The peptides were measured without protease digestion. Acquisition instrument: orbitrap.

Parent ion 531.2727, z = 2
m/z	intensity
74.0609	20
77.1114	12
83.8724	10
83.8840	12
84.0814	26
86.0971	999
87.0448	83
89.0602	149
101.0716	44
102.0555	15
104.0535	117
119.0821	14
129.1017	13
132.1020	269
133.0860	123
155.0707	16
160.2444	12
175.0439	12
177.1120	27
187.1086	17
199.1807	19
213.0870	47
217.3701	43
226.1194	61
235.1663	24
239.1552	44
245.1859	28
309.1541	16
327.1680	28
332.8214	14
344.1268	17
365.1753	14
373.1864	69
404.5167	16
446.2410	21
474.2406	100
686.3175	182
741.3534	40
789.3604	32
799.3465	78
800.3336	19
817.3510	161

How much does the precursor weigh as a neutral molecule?
The value is 1060.531 Da, the product of (m/z − 1.00728) and 2.

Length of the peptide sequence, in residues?
Peptide length = 9 residues.

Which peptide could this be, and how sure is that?
TPQFPDMIL [confident, 99%]

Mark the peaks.
Imm-L/I 86.0971; y1 132.1020; b6 686.3175; b7 817.3510; Imm-M 104.0535; b4 474.2406; b7-H2O 799.3465; int PQF 373.1864; int PQ 226.1194; int PD 213.0870; Imm-Q 101.0716; a7 789.3604; y2 245.1859; b3 327.1680; a4 446.2410; a1 74.0609; b7-NH3 800.3336; int PDM 344.1268; b3-H2O 309.1541

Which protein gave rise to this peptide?
Small ribosomal subunit protein RACK1 (RACK1, P63244), residues 24 to 32.

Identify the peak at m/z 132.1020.
That peak, m/z 132.1020, is y1: the last residue (L), charge 1+.